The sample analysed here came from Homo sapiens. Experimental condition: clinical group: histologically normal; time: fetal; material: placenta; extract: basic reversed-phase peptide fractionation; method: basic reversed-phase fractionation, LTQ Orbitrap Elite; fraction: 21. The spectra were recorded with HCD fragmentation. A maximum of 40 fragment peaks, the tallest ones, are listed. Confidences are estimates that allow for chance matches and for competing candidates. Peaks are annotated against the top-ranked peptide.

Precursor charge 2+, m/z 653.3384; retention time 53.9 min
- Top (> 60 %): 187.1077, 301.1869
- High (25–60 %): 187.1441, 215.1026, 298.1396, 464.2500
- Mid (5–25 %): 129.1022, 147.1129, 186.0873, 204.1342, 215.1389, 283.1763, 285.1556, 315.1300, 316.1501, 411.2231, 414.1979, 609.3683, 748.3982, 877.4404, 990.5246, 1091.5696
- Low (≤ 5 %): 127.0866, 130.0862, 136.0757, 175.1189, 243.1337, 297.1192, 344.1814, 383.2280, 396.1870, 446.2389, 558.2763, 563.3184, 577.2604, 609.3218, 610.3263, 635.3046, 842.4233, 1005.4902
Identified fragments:
y(1) 147.11
y(2) 204.13
y(3) 301.19
y(4) 464.25
y(5) 563.32
y(7) 748.40
y(8) 877.44
y(9) 990.52
y(10) 1091.57
b(2) 215.10
b(3) 316.15
b(5) 558.28
b(8) 842.42
b(9) 1005.49
y(1)-H2O 129.10
y(1)-NH3 130.09
y(3)-H2O 283.18
y(4)-H2O 446.24
b(3)-H2O 298.14
b(4)-H2O 411.22
a(2) 187.11
int GQ 186.09
int TL-CO 187.14
int TL 215.14
int LE 243.13
int GQV 285.16
int EGQ-H2O 297.12
int EGQ 315.13
int TLE 344.18
int EGQV 414.20
immonium Y 136.08
Hits: {"DVTLEGQVYPGK": "99%"}
Molecular formula: C58H92N14O20
Calculated monoisotopic mass: 1304.6612 Da
Explained intensity: 93%
Source protein: LRP chaperone MESD (MESD, Q14696)
Protein positions: 182-193
Taxon: Homo sapiens
Observed mass: 1304.662 Da
Stretches of unproven order: D1-V2, G6-Q7